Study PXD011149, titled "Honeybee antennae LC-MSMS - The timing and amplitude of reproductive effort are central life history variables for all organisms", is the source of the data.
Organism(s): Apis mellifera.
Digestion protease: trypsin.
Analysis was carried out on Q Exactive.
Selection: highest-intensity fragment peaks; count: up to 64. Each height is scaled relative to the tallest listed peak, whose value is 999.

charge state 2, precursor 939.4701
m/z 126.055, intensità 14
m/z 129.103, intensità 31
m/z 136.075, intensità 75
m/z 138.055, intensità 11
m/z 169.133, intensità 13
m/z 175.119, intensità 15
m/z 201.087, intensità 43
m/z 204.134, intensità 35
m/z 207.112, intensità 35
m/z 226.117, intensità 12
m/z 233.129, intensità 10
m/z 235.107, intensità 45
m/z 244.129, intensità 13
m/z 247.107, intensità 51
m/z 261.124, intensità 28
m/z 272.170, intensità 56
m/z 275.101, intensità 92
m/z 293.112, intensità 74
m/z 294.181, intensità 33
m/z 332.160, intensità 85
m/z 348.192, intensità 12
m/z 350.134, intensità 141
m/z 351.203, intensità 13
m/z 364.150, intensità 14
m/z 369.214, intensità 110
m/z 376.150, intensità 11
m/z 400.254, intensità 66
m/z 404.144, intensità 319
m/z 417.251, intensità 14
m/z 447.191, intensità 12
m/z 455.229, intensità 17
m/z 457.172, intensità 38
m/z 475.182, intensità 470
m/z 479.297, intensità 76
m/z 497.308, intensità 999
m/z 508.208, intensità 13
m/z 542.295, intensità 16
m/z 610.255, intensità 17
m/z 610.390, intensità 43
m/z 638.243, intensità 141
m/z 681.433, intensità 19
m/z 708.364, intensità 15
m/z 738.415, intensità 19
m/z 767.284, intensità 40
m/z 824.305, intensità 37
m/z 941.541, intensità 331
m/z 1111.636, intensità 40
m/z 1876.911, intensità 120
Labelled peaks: {"y2 +GK": 204.13, "y4 +PV": 400.25, "y5 +P": 497.31, "y6 +L": 610.39, "y7 +A": 681.43, "y9 +PY": 941.54, "y11 +GI": 1111.64, "b2 +[-17.0265]-QY": 275.10, "b3 +E": 404.14, "b4 +A": 475.18, "b5 +Y": 638.24, "b6 +E": 767.28, "b7 +G": 824.31, "y1-H2O": 129.10, "b4-H2O": 457.17, "a2": 247.11, "a3": 376.15, "internal EA": 201.09, "internal AY-CO": 207.11, "internal PY-CO": 233.13, "internal AY": 235.11, "internal PY": 261.12, "internal YE": 293.11, "internal PPV": 294.18, "internal PYA": 332.16, "internal YAL": 348.19, "internal YEG": 350.13, "internal PPVG": 351.20, "internal YEA": 364.15, "internal PYALP": 542.30, "imm(Y)": 136.08}
Candidate peptides:
- [-17.0265]-QYEAYEGIPYALPPVGK (confidence 99%)
PTMs: cyclisation to pyroglutamate on the N-terminus
Monoisotopic mass: 1876.9247 Da
Precursor mass error: +0.5 ppm
Intensity explained: 86%
Bonds covered: 12 of 16
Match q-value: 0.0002
Order not shown by the fragments: Q1-Y2, P9-Y10, P14-V15, G16-K17